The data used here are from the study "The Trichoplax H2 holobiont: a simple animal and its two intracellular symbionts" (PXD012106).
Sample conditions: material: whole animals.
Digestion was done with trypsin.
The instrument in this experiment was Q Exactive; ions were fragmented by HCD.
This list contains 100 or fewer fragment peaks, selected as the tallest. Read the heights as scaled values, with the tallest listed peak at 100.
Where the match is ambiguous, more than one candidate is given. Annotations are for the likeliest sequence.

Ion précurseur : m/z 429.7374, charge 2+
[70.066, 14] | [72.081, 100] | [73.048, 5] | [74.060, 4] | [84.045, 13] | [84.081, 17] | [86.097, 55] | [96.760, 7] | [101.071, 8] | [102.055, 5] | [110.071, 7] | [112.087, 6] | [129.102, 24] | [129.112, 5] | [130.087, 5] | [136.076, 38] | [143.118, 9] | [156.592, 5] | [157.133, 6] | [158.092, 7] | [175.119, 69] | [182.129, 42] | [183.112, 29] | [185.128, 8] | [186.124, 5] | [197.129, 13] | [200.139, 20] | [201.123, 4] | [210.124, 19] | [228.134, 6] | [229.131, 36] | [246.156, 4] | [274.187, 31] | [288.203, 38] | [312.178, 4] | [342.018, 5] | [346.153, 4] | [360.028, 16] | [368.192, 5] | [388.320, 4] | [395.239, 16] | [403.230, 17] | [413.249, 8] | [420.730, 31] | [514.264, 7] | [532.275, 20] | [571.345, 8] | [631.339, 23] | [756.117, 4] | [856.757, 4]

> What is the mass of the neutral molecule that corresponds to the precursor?
Result 857.460 Da; calc: (m/z − 1.00728) × 2.

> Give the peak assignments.
72.081	imm(V)
84.045	imm(E-H2O)
101.071	a1
102.055	imm(E)
112.087	imm(R-NH3)
129.112	imm(R)
158.092	y1-NH3
175.119	y1
200.139	a2
210.124	b2-H2O
228.134	b2
274.187	y2
403.230	y3
420.730	precursor-H2O^2
514.264	y4-H2O
532.275	y4
631.339	y5

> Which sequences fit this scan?
1) QVVEEVR | 99%